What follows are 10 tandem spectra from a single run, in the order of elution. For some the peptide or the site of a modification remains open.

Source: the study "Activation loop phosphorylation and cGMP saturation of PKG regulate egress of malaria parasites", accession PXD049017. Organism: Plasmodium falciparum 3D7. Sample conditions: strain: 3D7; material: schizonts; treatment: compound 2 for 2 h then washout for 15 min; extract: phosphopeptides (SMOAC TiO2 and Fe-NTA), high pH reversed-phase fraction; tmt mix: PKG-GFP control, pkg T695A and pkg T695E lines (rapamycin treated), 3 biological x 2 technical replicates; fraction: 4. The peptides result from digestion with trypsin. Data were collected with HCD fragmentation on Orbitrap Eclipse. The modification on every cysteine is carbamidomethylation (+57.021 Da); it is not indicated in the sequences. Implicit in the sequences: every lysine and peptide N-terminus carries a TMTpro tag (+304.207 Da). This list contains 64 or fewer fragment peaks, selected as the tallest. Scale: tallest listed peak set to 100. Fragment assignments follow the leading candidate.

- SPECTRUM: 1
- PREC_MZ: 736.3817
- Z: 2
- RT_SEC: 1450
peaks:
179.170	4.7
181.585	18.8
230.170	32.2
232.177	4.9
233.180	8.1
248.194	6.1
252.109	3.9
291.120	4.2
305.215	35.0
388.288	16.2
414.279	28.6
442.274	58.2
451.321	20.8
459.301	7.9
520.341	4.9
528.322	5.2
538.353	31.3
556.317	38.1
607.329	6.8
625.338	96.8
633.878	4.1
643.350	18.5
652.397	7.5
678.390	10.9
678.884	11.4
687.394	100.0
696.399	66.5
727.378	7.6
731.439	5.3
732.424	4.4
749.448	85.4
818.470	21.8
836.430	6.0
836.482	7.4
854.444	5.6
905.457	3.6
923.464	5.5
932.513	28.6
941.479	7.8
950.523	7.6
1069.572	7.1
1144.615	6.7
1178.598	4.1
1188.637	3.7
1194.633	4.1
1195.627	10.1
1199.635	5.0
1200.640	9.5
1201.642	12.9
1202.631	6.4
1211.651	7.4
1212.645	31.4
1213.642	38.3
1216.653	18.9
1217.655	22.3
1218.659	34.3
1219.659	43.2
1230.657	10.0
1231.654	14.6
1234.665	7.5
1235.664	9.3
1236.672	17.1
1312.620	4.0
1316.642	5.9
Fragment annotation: 687.394 is parent-H3PO4++, 625.338 is b3-H3PO4, 749.448 is y4, 442.274 is b1, 556.317 is b2, 305.215 is whole tag, 538.353 is y2, 414.279 is a1, 932.513 is y6-H3PO4, 818.470 is y5-H3PO4, 451.321 is y1, 727.378 is parent-H2O++, 652.397 is y3, 836.430 is b5-H3PO4, 923.464 is b6-H3PO4, 731.439 is y4-H2O, 528.322 is a2, 520.341 is y2-H2O, 732.424 is y4-NH3
Best hit: HNS(+79.97)PNSK - 99%
Bond coverage: 6 of 6
Taxon: Plasmodium falciparum
Residues the ladder does not order: none

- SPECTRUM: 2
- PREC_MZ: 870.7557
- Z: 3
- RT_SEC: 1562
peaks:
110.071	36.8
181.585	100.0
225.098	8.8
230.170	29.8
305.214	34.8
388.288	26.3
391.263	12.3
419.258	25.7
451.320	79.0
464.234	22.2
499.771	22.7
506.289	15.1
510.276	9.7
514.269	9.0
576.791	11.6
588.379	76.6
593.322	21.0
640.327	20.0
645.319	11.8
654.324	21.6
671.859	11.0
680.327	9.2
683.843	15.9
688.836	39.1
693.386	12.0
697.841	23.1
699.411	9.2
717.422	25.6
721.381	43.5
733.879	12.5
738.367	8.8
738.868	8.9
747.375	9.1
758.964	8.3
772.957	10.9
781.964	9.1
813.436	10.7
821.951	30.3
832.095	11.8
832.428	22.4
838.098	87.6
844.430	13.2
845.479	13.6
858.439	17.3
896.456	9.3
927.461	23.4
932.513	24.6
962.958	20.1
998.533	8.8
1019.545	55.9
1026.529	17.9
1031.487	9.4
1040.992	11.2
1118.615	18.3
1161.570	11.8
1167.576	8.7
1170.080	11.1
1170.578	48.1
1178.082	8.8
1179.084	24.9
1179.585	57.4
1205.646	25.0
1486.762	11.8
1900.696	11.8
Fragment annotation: 838.098 is parent-H3PO4+++, 451.320 is y1, 588.379 is y2, 1019.545 is y6, 1170.578 is b9-H3PO4, 721.381 is b4, 110.071 is immonium H, 305.214 is whole tag, 419.258 is b1, 717.422 is y3, 1205.646 is y8, 932.513 is y5, 927.461 is b6-H3PO4, 697.841 is b11-H3PO4++, 464.234 is b6-H3PO4++, 654.324 is b10-H3PO4++, 593.322 is b3, 962.958 is b16-H3PO4++, 1118.615 is y7, 1026.529 is b7-H3PO4, 858.439 is b5, 506.289 is b2, 845.479 is y4, 391.263 is a1, 693.386 is a4, 1486.762 is y11, 671.859 is y9++, 510.276 is y6++, 1031.487 is b17-H3PO4++, 896.456 is y14-H3PO4++, 699.411 is y3-H2O, 747.375 is b12-H3PO4++, 225.098 is int(SH)
Best hit: NSSQHS(+79.97)VGSHSVSSQEHK - 99%
Bond coverage: 15 of 17
Taxon: Plasmodium falciparum
Residues the ladder does not order: S6-V7, G8-S9

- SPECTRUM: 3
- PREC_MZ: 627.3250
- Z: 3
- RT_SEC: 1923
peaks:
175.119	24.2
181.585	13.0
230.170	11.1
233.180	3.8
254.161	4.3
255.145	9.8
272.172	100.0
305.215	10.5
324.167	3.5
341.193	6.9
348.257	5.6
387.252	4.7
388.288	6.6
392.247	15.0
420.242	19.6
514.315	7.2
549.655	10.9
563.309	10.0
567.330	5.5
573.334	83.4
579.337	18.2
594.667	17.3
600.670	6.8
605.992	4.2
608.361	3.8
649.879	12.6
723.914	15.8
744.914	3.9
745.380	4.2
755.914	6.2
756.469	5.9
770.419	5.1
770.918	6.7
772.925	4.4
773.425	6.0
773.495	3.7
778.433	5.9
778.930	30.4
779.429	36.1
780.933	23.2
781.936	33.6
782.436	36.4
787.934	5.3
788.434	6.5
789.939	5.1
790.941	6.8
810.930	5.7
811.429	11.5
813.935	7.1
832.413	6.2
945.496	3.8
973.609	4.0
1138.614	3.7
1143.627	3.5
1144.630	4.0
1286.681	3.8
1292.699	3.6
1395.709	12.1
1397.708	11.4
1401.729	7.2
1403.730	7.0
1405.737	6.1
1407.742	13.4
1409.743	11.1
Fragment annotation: 272.172 is y2, 175.119 is y1, 420.242 is b1, 594.667 is parent-H3PO4+++, 392.247 is a1, 305.215 is whole tag, 255.145 is y2-NH3, 341.193 is y3-H3PO4, 832.413 is b5-CH4SO, 755.914 is b8-H3PO4++, 387.252 is y4-H3PO4++, 254.161 is y2-H2O, 605.992 is parent-CH4SO+++, 745.380 is b4-CH4SO, 973.609 is y6-H3PO4, 945.496 is b6-CH4SO, 608.361 is y8-H3PO4++, 773.495 is y4-H3PO4
Best hit: DM(+15.99)NQSIKS(+79.97)PR - 99%
Bond coverage: 3 of 9
Taxon: Plasmodium falciparum
Residues the ladder does not order: M2-S8

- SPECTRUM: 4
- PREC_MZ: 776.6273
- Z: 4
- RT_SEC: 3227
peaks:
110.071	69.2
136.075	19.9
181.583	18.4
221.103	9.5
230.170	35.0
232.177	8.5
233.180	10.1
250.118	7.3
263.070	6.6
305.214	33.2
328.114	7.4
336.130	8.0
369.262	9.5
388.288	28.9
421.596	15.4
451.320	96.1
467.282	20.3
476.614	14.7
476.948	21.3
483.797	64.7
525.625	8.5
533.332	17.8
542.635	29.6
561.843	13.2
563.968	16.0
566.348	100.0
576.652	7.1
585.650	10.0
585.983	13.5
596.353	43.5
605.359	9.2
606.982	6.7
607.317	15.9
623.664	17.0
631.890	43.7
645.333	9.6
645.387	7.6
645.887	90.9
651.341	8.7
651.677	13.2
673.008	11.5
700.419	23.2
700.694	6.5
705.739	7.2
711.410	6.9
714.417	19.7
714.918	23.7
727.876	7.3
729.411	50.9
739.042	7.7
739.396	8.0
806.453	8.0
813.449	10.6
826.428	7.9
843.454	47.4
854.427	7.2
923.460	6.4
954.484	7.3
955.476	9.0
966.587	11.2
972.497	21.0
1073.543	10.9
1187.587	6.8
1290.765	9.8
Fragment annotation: 566.348 is y2, 451.320 is y1, 645.887 is b7-H3PO4++, 110.071 is immonium H, 483.797 is b3++, 729.411 is y3, 843.454 is y4, 596.353 is b6-H3PO4++, 305.214 is whole tag, 714.918 is b8-H3PO4++ iso1, 972.497 is y5, 136.075 is immonium Y, 714.417 is b8-H3PO4++, 533.332 is b4++, 561.843 is b5++, 966.587 is b3, 1073.543 is y6, 1290.765 is b7-H3PO4, 369.262 is b1++, 955.476 is y5-NH3, 826.428 is y4-NH3, 954.484 is y5-H2O, 1187.587 is y7, 263.070 is int(M(+15.99)D)
Best hit: KNDVGS(+79.97)VHM(+15.99)DENTENYDK - 99%
Bond coverage: 11 of 17
Taxon: Plasmodium falciparum
Residues the ladder does not order: N2-D3, S6-E11

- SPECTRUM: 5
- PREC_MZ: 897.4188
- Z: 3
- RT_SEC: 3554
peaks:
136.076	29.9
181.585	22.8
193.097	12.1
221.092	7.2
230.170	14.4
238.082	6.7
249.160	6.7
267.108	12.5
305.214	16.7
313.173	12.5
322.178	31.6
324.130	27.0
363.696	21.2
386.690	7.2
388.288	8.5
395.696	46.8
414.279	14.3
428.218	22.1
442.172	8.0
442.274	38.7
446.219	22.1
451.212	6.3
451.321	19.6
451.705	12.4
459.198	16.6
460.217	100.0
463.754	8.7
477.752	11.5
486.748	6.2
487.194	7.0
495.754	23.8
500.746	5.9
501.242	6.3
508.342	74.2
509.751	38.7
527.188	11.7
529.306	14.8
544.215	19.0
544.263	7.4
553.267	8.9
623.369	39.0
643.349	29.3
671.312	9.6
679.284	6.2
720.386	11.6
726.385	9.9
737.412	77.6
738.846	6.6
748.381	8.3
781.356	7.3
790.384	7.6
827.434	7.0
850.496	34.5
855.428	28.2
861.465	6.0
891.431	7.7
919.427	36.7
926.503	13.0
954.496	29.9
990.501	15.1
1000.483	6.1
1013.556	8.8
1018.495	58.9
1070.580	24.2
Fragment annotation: 460.217 is b5++, 737.412 is y4, 508.342 is y2, 1018.495 is b6, 395.696 is b4++, 623.369 is y3, 442.274 is b1, 509.751 is b6++, 919.427 is b5, 850.496 is y5, 322.178 is b3++, 954.496 is b6-CH4SO, 136.076 is immonium Y, 643.349 is b3, 855.428 is b5-CH4SO, 1070.580 is y7, 451.321 is y1, 305.214 is whole tag, 990.501 is a6, 529.306 is b2, 414.279 is a1, 313.173 is b3-H2O++, 451.705 is b5-NH3++, 193.097 is int(GY-CO), 720.386 is y4-NH3, 726.385 is b4-CH4SO, 553.267 is b7++, 1013.556 is y6, 891.431 is a5, 790.384 is b4, 544.263 is b7-H2O++, 221.092 is int(GY), 386.690 is b4-H2O++, 501.242 is b6-NH3++, 451.212 is b5-H2O++, 1000.483 is b6-H2O, 500.746 is b6-H2O++
Best hit: HSNM(+15.99)EVSS(+79.97)QGYGYINDGK - 60%; HSNM(+15.99)EVS(+79.97)SQGYGYINDGK - 30%; HSNM(+15.99)EVSSQGY(+79.97)GYINDGK - 10%
The site of the modification is ambiguous.
Taxon: Plasmodium falciparum

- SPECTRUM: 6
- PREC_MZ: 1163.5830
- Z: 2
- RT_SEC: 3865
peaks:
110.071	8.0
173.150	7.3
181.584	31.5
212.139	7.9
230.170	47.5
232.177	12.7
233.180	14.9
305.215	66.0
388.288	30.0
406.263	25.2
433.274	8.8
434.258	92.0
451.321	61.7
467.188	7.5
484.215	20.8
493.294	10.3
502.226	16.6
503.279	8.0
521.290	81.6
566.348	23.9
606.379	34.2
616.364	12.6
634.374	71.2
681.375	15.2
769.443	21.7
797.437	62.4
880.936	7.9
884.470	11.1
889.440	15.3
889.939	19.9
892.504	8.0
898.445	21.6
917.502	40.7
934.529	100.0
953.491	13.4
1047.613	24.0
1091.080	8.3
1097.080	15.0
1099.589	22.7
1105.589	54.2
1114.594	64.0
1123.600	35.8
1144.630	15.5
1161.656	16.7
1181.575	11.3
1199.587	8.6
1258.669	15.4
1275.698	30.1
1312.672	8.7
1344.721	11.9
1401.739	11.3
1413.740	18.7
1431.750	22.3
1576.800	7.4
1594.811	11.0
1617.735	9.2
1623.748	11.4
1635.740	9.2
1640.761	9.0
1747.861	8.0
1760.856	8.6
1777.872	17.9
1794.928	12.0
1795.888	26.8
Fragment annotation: 934.529 is y5, 434.258 is b1, 521.290 is b2, 634.374 is b3, 305.215 is whole tag, 1114.594 is parent-H3PO4++, 797.437 is b4, 451.321 is y1, 917.502 is y5-NH3, 606.379 is a3, 1275.698 is y8, 406.263 is a1, 1047.613 is y6, 566.348 is y2, 1431.750 is y10-H3PO4, 769.443 is a4, 484.215 is int(PRDD), 889.939 is b13-H3PO4++ iso1, 1777.872 is b13-H3PO4, 1161.656 is y7, 1144.630 is y7-NH3, 1258.669 is y8-NH3, 889.440 is b13-H3PO4++, 681.375 is y3, 953.491 is b6-H3PO4, 616.364 is b3-H2O, 1794.928 is y13-H3PO4, 1344.721 is y9-H3PO4, 1181.575 is b8-H3PO4, 884.470 is b5, 1594.811 is y11-H3PO4, 493.294 is a2, 503.279 is b2-H2O
Best hit: ESLYSS(+79.97)NNLPRDDK - 99%
Bond coverage: 12 of 13
Taxon: Plasmodium falciparum
Residues the ladder does not order: P10-R11

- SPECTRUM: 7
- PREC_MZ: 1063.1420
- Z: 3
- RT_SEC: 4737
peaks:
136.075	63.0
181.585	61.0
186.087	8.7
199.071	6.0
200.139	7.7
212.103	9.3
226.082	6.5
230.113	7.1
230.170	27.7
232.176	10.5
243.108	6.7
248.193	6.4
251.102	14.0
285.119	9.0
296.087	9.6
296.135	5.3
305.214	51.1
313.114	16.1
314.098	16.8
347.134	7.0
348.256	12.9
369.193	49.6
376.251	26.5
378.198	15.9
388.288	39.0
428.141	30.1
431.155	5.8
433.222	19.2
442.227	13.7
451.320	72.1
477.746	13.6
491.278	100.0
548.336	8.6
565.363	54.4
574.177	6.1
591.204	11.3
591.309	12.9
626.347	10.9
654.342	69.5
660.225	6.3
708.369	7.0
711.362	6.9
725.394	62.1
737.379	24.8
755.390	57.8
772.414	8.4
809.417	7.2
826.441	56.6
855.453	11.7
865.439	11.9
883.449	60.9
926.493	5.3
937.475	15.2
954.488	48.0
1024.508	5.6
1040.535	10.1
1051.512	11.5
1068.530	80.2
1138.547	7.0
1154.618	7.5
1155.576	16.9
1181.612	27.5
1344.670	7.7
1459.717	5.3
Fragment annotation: 491.278 is b2, 1068.530 is b7, 451.320 is y1, 654.342 is b3, 136.075 is immonium Y, 725.394 is y3, 883.449 is b5, 755.390 is b4, 826.441 is y4, 565.363 is y2, 305.214 is whole tag, 954.488 is b6, 1181.612 is b8, 376.251 is b1, 737.379 is b4-H2O, 1155.576 is y7, 251.102 is int(YS), 348.256 is a1, 865.439 is b5-H2O, 855.453 is a5, 626.347 is a3, 1040.535 is a7, 212.103 is int(TQ-H2O), 186.087 is int(AN), 548.336 is y2-NH3, 1344.670 is b9, 809.417 is y4-NH3, 230.113 is int(TQ), 1138.547 is y7-NH3, 708.369 is y3-NH3, 243.108 is int(NQ), 926.493 is a6
Best hit: ADYTQANLYNS(+79.97)EDYSNQTCNK - 75%; ADYTQANLYNSEDY(+79.97)SNQTCNK - 10%; ADYTQANLY(+79.97)NSEDYSNQTCNK - 10%
The site of the modification is ambiguous.
Taxon: Plasmodium falciparum

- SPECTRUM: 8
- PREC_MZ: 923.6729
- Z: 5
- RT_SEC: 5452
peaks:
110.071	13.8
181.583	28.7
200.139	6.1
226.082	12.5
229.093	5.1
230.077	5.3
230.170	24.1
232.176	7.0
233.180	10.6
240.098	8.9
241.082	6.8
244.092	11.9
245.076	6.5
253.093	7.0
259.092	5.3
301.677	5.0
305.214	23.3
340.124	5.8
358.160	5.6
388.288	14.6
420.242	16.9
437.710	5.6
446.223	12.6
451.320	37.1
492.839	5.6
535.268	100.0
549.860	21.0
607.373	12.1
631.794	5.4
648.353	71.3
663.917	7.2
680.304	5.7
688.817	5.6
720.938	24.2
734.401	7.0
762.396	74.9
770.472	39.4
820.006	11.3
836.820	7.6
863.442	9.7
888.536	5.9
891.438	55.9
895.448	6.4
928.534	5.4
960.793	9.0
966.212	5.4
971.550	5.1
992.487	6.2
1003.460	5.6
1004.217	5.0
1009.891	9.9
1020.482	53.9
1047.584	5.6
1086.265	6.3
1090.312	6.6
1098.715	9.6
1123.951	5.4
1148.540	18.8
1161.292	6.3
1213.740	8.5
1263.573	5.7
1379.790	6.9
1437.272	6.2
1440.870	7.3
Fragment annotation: 535.268 is b2, 762.396 is b4, 648.353 is b3, 891.438 is b5, 1020.482 is b6, 770.472 is y8++, 451.320 is y1, 720.938 is y7++, 305.214 is whole tag, 549.860 is y4++, 1148.540 is b7, 420.242 is b1, 110.071 is immonium H, 226.082 is int(NE-H2O), 607.373 is y5++, 244.092 is int(NE), 820.006 is y9++, 863.442 is a5, 1098.715 is y4, 1213.740 is y5, 1440.870 is y7, 663.917 is y6++, 253.093 is int(DH), 734.401 is a4, 241.082 is int(EE-H2O), 245.076 is int(DE), 992.487 is a6, 888.536 is y10++, 492.839 is y3++, 1003.460 is b6-NH3, 358.160 is int(IDE), 259.092 is int(EE), 230.077 is int(DN), 229.093 is int(NN), 1004.217 is y17+++
Best hit: DDINEEQNNIDEIYKS(+79.97)DDHVVNLDNTKK - 90%; DDINEEQNNIDEIY(+79.97)KSDDHVVNLDNTKK - 10%
The site of the modification is ambiguous.
Bond coverage: 17 of 27
Taxon: Plasmodium falciparum
Residues the ladder does not order: N8-D11, E12-D18, T26-K27

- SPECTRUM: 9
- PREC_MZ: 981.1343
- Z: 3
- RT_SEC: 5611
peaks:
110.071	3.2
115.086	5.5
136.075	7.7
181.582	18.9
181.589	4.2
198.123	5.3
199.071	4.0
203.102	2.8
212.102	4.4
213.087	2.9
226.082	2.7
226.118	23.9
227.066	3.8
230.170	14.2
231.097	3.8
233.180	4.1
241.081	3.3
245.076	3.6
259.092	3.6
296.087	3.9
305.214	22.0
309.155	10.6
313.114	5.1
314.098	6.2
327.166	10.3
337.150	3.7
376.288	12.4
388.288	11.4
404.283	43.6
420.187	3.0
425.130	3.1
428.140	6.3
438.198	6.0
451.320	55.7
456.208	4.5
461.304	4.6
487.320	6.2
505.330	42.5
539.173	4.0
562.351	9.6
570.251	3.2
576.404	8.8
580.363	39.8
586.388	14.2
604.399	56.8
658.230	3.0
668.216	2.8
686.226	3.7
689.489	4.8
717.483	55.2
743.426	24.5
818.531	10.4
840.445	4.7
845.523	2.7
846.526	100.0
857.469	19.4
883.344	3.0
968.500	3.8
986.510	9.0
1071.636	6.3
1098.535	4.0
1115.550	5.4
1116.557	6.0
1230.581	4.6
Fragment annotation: 846.526 is b5, 604.399 is b3, 451.320 is y1, 717.483 is b4, 404.283 is b1, 505.330 is b2, 580.363 is y2, 743.426 is y3, 226.118 is int(PQ), 305.214 is whole tag, 857.469 is y4, 586.388 is b3-H2O, 376.288 is a1, 309.155 is int(PQT-H2O), 818.531 is a5, 327.166 is int(PQT), 562.351 is y2-H2O, 986.510 is y5, 576.404 is a3, 136.075 is immonium Y, 1071.636 is b7, 487.320 is b2-H2O, 1116.557 is y6 iso1, 1115.550 is y6, 198.123 is int(PQ-CO), 689.489 is a4, 840.445 is y4-NH3, 1230.581 is y7, 456.208 is int(EPQT), 1098.535 is y6-NH3, 968.500 is y5-H2O, 231.097 is int(TE), 227.066 is int(ED-H2O), 245.076 is int(ED), 259.092 is int(EE), 241.081 is int(EE-H2O), 570.251 is int(PQTEN), 213.087 is int(TE-H2O), 203.102 is int(TE-CO)
Best hit: VTVLEPQTENS(+79.97)EDEENYEK - 55%; VTVLEPQT(+79.97)ENSEDEENYEK - 45%
The site of the modification is ambiguous.
Taxon: Plasmodium falciparum

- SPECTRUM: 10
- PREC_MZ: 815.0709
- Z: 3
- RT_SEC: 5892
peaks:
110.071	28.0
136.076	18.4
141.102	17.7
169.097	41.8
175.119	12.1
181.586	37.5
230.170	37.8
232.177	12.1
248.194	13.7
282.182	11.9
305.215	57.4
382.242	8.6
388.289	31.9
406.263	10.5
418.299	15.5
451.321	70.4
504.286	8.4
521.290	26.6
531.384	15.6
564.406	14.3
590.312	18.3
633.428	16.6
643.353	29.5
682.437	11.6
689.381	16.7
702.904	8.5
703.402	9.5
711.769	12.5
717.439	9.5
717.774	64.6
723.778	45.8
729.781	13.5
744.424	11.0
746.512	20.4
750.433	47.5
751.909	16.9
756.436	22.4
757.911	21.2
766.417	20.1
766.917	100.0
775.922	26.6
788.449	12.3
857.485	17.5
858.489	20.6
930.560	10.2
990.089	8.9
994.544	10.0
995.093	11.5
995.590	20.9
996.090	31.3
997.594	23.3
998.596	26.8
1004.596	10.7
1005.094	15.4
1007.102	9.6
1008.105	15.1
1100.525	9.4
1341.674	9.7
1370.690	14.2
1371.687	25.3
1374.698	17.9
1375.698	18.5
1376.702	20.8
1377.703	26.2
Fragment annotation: 305.215 is whole tag, 643.353 is y7, 110.071 is immonium H, 756.436 is y8, 857.485 is y9, 531.384 is b2, 418.299 is b1, 175.119 is y1, 994.544 is y10
Best hit: IIVT(+79.97)S(+79.97)DENLHTLPSGAVGR - 90%
Bond coverage: 7 of 18
Taxon: Plasmodium falciparum
Residues the ladder does not order: V3-L9, P13-G18